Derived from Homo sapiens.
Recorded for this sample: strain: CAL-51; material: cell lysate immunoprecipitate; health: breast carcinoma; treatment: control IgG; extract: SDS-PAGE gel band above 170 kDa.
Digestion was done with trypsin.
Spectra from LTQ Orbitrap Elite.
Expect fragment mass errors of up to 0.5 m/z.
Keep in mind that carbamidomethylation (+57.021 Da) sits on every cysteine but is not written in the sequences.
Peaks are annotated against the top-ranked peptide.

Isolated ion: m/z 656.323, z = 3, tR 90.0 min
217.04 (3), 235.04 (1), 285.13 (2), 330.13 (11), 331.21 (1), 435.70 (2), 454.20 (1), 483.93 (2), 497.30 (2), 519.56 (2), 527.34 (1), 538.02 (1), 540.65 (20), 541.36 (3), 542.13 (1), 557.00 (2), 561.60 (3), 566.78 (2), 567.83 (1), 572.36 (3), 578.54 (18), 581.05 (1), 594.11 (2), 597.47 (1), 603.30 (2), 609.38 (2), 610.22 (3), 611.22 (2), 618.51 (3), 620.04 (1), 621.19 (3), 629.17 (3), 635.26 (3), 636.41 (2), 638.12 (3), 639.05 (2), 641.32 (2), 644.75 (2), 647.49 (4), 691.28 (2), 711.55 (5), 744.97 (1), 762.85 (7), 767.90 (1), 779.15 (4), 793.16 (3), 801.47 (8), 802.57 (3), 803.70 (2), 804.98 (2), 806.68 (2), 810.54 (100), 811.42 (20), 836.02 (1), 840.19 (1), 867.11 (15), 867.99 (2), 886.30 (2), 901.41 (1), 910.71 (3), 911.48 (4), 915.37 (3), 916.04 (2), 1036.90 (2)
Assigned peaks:
b2-18	217.04
b3-18	330.13
y9^2	497.30
y14^3	540.65
y10^2	561.60
y15^3	578.54
y11^2	618.51
y12^2	711.55
y14-18^2	801.47
y14^2	810.54
y15^2	867.11
Peptide matches:
* FSLPTWNKPDLSTEGM[Oxidation]K: 99%
Cleavages seen: 6 of 16
Source protein: Cortactin-binding protein 2 (CTTNBP2, Q8WZ74)
Position in protein: 1469-1485
Organism: Homo sapiens